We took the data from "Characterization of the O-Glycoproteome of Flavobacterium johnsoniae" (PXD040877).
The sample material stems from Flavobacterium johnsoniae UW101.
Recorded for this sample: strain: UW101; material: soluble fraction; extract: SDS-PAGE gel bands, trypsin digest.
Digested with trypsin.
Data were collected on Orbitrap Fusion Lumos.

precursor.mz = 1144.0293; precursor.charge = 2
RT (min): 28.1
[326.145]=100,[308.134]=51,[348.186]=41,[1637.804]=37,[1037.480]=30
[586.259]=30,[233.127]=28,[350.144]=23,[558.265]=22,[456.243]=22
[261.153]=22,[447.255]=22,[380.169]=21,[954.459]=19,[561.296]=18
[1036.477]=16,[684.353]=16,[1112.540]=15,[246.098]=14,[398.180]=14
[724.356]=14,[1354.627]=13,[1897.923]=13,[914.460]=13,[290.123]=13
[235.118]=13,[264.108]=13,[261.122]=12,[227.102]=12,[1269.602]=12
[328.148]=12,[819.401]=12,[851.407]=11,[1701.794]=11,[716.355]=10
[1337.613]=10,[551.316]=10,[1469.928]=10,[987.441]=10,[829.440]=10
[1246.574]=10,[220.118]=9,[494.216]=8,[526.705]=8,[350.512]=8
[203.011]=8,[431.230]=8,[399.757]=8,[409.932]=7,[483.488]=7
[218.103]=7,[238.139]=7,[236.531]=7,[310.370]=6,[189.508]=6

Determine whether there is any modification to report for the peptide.
Yes, list oxidation on M13.

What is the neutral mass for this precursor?
M = (m/z − 1.00728) × 2 = 2286.044 Da.

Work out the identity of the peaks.
y2 (261.153) | b3-18 (308.134) | b3 (326.145) | int PET (328.148) | y3 (348.186) | int HPY (398.180) | y4 (447.255) | int PETK (456.243) | a5 (558.265) | y5 (561.296) | b5 (586.259) | int PETKLD (684.353) | int PYPETK (716.355) | y6 (724.356) | y14^2 (851.407) | y8-64 (954.459) | y10 (1246.574) | b11 (1269.602) | y14-64 (1637.804) | y14 (1701.794) | y16-64 (1897.923)

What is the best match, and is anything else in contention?
- TSHPYPETKLDFM(+15.99)YNVSNK: 0.99